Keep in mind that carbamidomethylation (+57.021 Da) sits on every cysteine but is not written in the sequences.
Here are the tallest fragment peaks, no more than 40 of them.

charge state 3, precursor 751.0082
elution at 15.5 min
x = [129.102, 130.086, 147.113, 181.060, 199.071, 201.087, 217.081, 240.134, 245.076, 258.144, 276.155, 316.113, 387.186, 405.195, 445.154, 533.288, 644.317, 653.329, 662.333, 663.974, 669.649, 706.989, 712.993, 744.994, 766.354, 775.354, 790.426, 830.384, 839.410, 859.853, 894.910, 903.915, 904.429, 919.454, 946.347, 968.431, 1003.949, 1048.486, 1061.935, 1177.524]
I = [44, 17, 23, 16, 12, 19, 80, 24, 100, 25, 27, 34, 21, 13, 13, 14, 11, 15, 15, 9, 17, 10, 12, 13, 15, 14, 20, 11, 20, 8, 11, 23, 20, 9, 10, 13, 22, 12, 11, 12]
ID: DEAEEKEDKEEEKEKEEK
ID confidence: firm
Alternative assignments: -
Modified residues: none; Calculated monoisotopic mass: 2250.0023 Da; Share of listed intensity explained: 72%; Source protein: Heat shock protein HSP 90-alpha (HSP90AA1, P07900); Position in protein: 233-250; Measured neutral mass: 2250.003 Da
Annotation: y1-H2O at 129.102, y1-NH3 at 130.086, y1 at 147.113, int EA at 201.087, a2 at 217.081, b2 at 245.076, y2-H2O at 258.144, y2 at 276.155, b3 at 316.113, y3-H2O at 387.186, y3 at 405.195, b4 at 445.154, y4 at 533.288, y5-H2O at 644.317, y10 2+ at 653.329, y5 at 662.333, y16 3+ at 669.649, prec-H2O 3+ at 744.994, y12-H2O 2+ at 766.354, y12 2+ at 775.354, y6 at 790.426, y13 2+ at 839.410, b14 2+ at 859.853, b8 at 946.347

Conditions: The material is from Homo sapiens. Conditions of this sample: clinical group: histologically normal; time: adult; material: ovary; extract: basic reversed-phase peptide fractionation; method: basic reversed-phase fractionation, LTQ Orbitrap Elite; fraction: 04. For these spectra the fragmentation method was HCD.